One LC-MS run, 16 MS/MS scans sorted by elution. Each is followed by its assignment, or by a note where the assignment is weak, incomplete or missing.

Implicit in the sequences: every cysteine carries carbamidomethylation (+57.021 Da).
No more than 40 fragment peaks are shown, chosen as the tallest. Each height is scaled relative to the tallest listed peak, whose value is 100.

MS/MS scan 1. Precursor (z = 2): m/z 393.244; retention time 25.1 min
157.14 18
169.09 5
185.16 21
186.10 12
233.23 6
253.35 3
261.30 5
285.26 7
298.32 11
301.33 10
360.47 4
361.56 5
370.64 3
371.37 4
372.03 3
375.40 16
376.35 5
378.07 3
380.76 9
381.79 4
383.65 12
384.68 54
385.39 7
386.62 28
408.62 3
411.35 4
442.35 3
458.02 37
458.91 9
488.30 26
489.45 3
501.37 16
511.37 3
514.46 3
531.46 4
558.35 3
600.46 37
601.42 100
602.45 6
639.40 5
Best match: not identified

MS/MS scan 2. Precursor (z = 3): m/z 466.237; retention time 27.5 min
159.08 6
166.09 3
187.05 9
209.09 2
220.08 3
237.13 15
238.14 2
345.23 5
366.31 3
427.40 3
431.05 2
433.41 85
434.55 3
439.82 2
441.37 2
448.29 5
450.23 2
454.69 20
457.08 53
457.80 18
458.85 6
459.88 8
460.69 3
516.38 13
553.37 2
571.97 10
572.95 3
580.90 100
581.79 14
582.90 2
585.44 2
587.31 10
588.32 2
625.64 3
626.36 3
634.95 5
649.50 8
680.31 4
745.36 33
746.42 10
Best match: no reliable match

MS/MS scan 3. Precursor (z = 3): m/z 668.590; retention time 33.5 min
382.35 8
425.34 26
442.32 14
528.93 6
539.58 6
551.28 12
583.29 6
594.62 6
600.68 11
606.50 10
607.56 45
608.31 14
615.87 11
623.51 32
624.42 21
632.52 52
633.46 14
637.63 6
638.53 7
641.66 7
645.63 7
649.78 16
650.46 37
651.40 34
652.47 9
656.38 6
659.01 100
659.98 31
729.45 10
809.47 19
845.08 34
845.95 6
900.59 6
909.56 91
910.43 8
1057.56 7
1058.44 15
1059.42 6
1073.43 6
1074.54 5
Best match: no reliable match

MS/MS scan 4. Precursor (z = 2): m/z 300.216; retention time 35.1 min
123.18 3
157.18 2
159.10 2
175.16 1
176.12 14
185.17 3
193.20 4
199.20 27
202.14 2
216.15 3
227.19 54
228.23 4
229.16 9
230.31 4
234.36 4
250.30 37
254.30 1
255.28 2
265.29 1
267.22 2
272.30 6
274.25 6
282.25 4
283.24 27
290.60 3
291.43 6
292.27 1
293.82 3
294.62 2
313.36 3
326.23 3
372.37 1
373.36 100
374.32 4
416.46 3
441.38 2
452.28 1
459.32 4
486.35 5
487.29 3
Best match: no peptide assigned

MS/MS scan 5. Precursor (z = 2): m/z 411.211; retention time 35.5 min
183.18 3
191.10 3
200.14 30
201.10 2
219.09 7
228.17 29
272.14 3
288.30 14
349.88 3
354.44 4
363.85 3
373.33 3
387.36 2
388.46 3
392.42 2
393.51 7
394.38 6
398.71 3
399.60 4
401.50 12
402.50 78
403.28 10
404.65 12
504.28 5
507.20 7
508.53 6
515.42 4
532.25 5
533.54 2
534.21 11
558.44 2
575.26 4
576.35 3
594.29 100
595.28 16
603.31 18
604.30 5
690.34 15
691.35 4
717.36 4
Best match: NLSSWSK
Certainty: 50%
Fragment annotation:
y5	594.29
precursor-18^2	402.50
a2	200.14
b2	228.17
y5 isotope	595.28
y6-17	690.34
y4	507.20
y6-17 isotope	691.35

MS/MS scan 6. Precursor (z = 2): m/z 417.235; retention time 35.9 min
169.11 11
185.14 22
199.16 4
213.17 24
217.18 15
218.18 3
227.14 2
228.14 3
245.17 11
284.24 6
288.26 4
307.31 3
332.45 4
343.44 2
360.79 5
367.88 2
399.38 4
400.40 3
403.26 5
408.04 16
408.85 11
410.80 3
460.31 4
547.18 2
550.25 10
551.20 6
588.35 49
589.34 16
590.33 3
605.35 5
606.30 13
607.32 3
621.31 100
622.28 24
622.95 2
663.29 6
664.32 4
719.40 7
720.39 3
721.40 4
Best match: VIAFNNR
Certainty: 65%
Fragment annotation:
y5	621.31
b2	213.17
y5 isotope	622.28
a2	185.14
precursor-18^2	408.04
y4	550.25
b3	284.24
y3	403.26

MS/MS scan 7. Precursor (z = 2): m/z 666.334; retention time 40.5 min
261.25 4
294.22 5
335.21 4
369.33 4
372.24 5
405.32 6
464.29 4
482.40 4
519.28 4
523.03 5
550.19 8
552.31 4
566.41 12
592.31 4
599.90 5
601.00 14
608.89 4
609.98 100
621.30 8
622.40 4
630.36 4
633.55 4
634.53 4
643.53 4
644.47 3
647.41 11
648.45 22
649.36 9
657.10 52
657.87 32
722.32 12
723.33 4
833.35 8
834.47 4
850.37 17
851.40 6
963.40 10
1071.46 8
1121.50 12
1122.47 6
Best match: unknown

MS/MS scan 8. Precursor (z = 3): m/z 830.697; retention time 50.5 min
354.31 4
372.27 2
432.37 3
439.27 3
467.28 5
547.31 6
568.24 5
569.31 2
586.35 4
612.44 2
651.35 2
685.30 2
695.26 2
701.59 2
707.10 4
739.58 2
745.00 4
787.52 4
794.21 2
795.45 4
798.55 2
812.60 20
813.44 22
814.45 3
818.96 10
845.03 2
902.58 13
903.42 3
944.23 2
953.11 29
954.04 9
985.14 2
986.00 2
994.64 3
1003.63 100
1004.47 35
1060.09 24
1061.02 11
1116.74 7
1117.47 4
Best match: no reliable match

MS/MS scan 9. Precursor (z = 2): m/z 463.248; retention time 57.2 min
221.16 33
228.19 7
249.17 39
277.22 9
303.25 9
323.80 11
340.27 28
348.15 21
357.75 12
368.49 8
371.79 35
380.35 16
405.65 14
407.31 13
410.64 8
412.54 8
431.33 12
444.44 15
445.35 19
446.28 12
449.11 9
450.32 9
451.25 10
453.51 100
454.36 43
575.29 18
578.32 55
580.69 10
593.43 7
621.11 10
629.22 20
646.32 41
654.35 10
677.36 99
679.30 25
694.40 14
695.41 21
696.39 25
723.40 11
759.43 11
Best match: TFVFQQR
Certainty: 85%
Fragment annotation:
y5	677.36
y4	578.32
b2	249.17
a2	221.16
b3	348.15
y3	431.33
a6	723.40
y2	303.25

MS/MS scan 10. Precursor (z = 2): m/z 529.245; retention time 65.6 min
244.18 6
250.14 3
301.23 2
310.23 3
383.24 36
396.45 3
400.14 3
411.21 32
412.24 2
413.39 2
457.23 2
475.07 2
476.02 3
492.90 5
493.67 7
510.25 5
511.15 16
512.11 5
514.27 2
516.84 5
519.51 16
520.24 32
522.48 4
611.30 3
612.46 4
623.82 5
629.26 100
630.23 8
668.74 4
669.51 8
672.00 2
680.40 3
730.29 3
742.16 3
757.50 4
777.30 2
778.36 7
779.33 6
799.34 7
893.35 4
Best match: unassigned

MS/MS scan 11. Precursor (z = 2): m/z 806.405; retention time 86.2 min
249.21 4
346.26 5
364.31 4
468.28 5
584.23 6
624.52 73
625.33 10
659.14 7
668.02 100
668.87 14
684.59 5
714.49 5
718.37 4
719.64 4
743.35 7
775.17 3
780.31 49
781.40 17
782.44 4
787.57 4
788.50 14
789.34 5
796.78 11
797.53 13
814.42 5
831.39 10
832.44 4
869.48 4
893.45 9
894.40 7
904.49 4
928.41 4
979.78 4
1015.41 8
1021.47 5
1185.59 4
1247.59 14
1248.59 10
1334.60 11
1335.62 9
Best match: unknown

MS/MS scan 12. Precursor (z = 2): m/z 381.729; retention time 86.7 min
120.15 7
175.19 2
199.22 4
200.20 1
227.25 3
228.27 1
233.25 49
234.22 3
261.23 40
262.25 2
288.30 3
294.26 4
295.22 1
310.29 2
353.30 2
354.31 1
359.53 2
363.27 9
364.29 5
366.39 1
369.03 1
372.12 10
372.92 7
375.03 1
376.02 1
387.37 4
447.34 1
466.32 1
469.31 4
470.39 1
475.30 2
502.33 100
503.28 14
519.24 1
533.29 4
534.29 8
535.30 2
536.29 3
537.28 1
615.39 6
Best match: no reliable match

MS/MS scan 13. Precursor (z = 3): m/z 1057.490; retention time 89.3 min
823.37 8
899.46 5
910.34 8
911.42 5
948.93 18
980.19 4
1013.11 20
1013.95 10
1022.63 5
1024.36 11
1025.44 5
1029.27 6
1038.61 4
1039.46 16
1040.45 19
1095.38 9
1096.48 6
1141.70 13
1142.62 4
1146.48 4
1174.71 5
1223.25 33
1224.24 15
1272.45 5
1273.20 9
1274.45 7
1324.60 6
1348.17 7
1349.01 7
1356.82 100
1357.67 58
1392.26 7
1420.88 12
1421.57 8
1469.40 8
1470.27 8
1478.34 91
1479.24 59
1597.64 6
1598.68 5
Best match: no peptide assigned

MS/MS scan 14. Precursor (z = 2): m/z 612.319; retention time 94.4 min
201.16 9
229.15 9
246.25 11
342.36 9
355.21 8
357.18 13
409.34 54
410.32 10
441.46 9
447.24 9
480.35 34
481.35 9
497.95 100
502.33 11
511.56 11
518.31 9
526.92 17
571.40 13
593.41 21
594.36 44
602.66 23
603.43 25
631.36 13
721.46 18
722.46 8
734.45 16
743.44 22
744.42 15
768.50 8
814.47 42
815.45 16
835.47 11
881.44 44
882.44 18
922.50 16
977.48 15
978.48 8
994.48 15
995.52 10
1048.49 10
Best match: unidentified

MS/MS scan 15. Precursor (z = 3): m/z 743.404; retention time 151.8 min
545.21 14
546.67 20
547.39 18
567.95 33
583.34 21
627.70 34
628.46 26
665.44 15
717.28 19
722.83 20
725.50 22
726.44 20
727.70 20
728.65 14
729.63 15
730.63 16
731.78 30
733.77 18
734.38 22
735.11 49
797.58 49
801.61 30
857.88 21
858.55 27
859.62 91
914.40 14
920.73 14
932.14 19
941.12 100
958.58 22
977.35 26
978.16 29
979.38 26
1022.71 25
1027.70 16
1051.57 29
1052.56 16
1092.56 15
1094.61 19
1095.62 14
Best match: no reliable match

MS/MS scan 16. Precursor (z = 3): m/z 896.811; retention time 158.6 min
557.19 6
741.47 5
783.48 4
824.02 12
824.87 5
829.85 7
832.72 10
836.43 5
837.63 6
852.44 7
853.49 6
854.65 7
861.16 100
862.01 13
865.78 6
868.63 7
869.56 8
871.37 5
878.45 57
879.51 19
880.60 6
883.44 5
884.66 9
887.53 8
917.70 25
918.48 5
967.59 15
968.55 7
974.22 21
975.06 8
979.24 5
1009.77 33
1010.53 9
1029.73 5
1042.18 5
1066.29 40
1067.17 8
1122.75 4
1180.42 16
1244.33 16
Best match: unassigned

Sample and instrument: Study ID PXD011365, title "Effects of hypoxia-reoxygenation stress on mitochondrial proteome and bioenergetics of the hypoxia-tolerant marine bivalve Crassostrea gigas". This sample is of Magallana gigas origin. Experimental condition: material: gill mitochondria; extract: phosphoprotein-enriched mitochondrial proteins. The peptides result from digestion with trypsin. Which fragmentation method? CID. Fragments were measured at unit resolution, so match them within 0.5 m/z.